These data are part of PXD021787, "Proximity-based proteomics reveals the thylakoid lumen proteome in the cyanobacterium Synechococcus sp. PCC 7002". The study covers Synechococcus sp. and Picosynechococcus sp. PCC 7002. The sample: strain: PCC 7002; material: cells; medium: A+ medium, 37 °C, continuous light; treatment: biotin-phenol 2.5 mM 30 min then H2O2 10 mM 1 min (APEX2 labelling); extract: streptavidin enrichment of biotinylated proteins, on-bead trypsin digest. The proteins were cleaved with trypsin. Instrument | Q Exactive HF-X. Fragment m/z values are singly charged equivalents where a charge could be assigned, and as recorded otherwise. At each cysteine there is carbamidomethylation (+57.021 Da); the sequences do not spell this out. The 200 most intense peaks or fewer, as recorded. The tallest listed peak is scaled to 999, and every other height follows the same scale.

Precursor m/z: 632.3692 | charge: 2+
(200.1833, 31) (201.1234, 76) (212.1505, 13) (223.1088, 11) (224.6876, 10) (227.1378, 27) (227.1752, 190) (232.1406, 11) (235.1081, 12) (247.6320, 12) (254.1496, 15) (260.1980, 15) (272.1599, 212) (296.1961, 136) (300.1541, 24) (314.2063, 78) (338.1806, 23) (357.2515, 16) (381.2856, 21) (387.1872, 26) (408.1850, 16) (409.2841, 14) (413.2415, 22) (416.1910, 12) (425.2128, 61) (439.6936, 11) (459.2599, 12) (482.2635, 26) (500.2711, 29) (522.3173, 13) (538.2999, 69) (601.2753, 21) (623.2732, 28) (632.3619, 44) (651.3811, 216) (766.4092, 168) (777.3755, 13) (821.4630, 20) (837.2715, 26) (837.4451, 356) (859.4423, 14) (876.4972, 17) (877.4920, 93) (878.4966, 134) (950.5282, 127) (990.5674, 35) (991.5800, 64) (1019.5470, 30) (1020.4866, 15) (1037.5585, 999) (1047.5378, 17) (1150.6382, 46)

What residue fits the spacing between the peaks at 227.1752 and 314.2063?
Gap: 87.0311 | Match: serine (S) | Residue mass: 87.0320

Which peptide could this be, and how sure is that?
IISIADLISYR
Conf.: 0.99

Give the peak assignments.
338.18 y2+, 425.21 y3+, 538.30 y4+, 651.38 y5+, 766.41 y6+, 837.45 y7+, 950.53 y8+, 1037.56 y9+, 1150.64 y10+, 227.18 b2+, 314.21 b3+, 408.19 y3-NH3+, 1019.55 y9-H2O+, 296.20 b3-H2O+, 409.28 b4-H2O+, 201.12 internal IS, 254.15 internal SIA-H2O, 272.16 internal SIA, 300.15 internal IAD, 387.19 internal SIAD, 413.24 internal IADL